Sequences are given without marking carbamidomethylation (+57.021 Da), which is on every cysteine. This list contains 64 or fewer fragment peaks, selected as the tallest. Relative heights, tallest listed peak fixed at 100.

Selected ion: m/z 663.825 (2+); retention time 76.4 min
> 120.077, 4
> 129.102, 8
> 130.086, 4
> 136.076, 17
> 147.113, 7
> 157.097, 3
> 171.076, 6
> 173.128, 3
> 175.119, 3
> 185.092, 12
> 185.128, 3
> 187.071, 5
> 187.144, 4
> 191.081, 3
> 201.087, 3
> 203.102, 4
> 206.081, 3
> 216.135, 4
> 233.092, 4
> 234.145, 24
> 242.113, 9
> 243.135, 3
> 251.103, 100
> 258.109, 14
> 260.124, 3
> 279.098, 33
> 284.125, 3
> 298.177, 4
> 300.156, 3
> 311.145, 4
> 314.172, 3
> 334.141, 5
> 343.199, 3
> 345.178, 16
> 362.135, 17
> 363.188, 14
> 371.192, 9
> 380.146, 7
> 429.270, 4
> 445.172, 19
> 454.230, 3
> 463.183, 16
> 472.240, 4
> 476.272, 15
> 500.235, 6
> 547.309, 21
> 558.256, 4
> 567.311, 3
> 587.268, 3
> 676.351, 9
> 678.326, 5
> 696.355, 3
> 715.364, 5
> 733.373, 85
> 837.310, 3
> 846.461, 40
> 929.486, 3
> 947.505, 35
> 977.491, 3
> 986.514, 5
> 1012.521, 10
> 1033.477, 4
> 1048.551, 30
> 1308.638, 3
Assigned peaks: 147.113 y(1) +K, 234.145 y(2) +S, 363.188 y(3) +E, 476.272 y(4) +L, 547.309 y(5) +A, 676.351 y(6) +E, 733.373 y(7) +G, 846.461 y(8) +L, 947.505 y(9) +T, 1048.551 y(10) +T, 279.098 b(2) +DY, 380.146 b(3) +T, 129.102 y(1)-18, 130.086 y(1)-17, 216.135 y(2)-18, 345.178 y(3)-18, 715.364 y(7)-18, 929.486 y(9)-18, 362.135 b(3)-18, 463.183 b(4)-18, 251.103 a(2), 185.092 int(TT-18), 185.128 int(AL), 187.071 int(GE), 201.087 int(EA), 203.102 int(TT), 243.135 int(LE), 258.109 int(GEA), 300.156 int(LGE), 314.172 int(EAL), 371.192 int(LGEA), 136.076 imm. Y
Candidate peptides:
  DYTTLGEALESK [firm]
Theoretical neutral mass: 1325.6351 Da | Share of listed intensity explained: 79% | Backbone bonds with an ion: 10 of 11 | Observed mass: 1325.635 Da | Order not fixed by the main ion series: D1-Y2

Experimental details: The sample: organism: Cuerna striata; material: spermatostyles (pooled from several males); extract: SDS-PAGE gel slice, in-gel tryptic digest; fraction: gel slice 2. Enzyme used for proteolysis: trypsin. Tandem mass spectra were obtained on Orbitrap Fusion Lumos.